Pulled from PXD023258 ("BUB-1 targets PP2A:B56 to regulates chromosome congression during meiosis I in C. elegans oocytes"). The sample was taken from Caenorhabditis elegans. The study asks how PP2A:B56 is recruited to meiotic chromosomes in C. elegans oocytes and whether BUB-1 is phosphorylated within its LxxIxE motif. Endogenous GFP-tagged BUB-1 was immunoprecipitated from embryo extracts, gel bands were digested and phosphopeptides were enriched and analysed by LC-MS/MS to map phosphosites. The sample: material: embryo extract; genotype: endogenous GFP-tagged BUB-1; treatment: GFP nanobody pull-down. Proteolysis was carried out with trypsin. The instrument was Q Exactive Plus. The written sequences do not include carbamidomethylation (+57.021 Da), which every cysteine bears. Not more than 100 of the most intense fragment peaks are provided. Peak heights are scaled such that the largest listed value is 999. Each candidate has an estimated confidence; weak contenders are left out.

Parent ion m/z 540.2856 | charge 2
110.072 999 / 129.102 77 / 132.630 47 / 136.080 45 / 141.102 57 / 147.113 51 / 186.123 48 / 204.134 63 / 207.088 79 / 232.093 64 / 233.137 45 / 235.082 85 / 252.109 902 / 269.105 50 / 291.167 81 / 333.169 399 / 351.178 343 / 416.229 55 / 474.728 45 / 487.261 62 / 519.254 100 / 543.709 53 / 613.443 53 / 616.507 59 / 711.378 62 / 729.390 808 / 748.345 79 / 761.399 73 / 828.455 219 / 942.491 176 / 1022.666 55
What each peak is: 110.072 is Imm-H; 252.109 is b2; 729.390 is y7; 333.169 is b3-H2O; 351.178 is b3; 828.455 is y8; 519.254 is y5; 235.082 is b2-NH3; 291.167 is y3; 129.102 is y1-H2O; 204.134 is y2; 711.378 is y7-H2O; 147.113 is y1; 186.123 is y2-H2O
Ranked matches:
#1 HNVPINNSGK (prob. 0.99)
Formula: C45H74N16O15
Error: +4.3 ppm
Explained intensity: 79%
Cleavages seen: 6 of 9
Protein match: Mitotic checkpoint serine/threonine-protein kinase bub-1 (bub-1, Q21776)
Residues whose order the peaks leave open: H1-N2, P4-I5